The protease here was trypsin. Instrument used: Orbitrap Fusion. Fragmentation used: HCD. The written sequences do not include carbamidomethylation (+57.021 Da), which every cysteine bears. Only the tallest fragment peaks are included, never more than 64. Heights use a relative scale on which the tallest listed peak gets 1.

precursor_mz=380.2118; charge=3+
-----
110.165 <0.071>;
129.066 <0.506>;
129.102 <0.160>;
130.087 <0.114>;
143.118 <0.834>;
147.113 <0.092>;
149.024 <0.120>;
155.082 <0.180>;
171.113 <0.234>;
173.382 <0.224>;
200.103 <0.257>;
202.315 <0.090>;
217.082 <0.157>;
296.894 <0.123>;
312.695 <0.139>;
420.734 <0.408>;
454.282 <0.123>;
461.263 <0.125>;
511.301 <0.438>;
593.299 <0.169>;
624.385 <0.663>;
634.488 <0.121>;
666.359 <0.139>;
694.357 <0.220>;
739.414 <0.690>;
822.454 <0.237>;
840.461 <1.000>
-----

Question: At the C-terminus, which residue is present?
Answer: K, that is, lysine.

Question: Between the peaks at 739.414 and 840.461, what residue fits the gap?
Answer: With a residue mass of 101.048, threonine (T) matches the gap of 101.047.

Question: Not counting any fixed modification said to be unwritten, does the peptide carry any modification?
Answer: No, there is none to report.

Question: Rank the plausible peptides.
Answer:
1. GAAVTDLGHGIK - 99%

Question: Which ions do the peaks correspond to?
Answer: 129.066 is b2+, 129.102 is y1-H2O+, 130.087 is y1-NH3+, 143.118 is internal-AV-CO, 147.113 is y1+, 171.113 is internal-AV, 200.103 is b3+, 217.082 is internal-TD, 312.695 is y6++, 420.734 is y8++, 454.282 is y4+, 461.263 is y9-H2O++, 511.301 is y5+, 624.385 is y6+, 739.414 is y7+, 822.454 is y8-H2O+, 840.461 is y8+

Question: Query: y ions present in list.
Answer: y1, y4, y5, y6, y7 and y8.